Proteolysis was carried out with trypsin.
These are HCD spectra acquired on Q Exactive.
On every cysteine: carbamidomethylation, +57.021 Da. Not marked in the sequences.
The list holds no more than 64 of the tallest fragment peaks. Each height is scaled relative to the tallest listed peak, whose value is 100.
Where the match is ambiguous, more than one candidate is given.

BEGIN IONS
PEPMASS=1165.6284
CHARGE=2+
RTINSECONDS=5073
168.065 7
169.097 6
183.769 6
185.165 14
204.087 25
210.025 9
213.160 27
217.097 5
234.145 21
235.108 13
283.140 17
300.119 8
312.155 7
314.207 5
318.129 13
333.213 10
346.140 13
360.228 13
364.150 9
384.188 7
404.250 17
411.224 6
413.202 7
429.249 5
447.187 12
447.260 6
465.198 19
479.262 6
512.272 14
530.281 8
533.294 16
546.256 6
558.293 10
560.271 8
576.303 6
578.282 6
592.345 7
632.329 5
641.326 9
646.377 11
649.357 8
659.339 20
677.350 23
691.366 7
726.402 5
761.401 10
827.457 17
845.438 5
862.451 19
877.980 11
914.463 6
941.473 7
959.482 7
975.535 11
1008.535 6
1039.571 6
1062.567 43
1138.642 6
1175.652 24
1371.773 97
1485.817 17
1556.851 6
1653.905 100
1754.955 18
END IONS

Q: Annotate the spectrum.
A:
m/z 234.15: y2 +SK
m/z 333.21: y3 +V
m/z 404.25: y4 +A
m/z 533.29: y5 +E
m/z 646.38: y6 +I
m/z 761.40: y7 +D
m/z 862.45: y8 +T
m/z 975.54: y9 +L
m/z 1062.57: y10 +S
m/z 1175.65: y11 +L
m/z 1371.77: y13 +PV
m/z 1485.82: y14 +N
m/z 1556.85: y15 +A
m/z 1653.91: y16 +P
m/z 827.46: y16^2
m/z 1754.96: y17 +T
m/z 877.98: y17^2
m/z 213.16: b2 +LV
m/z 360.23: b3 +F
m/z 447.26: b4 +S
m/z 576.30: b5 +E
m/z 677.35: b6 +T
m/z 845.44: b8 +PA
m/z 959.48: b9 +N
m/z 429.25: b4-H2O
m/z 558.29: b5-H2O
m/z 659.34: b6-H2O
m/z 941.47: b9-H2O
m/z 185.17: a2
m/z 649.36: a6
m/z 169.10: internal PA
m/z 217.10: internal FS-H2O
m/z 235.11: internal FS
m/z 283.14: internal PAN
m/z 300.12: internal SET-H2O
m/z 314.21: internal LSL
m/z 318.13: internal SET
m/z 346.14: internal FSE-H2O
m/z 364.15: internal FSE
m/z 384.19: internal TPAN
m/z 465.20: internal FSET
m/z 479.26: internal PANPV
m/z 592.35: internal PANPVL

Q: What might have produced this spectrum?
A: LVFSETPANPVLSLTDIEAVSK (99%)

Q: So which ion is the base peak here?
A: That's y16 at m/z 1653.905, in other words the last 16 residues (PANPVLSLTDIEAVSK), charge 1+.

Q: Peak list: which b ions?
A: b2, b3, b4, b5, b6, b8 and b9.

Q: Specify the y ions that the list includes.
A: y2, y3, y4, y5, y6, y7, y8, y9, y10, y11, y13, y14, y15, y16 and y17.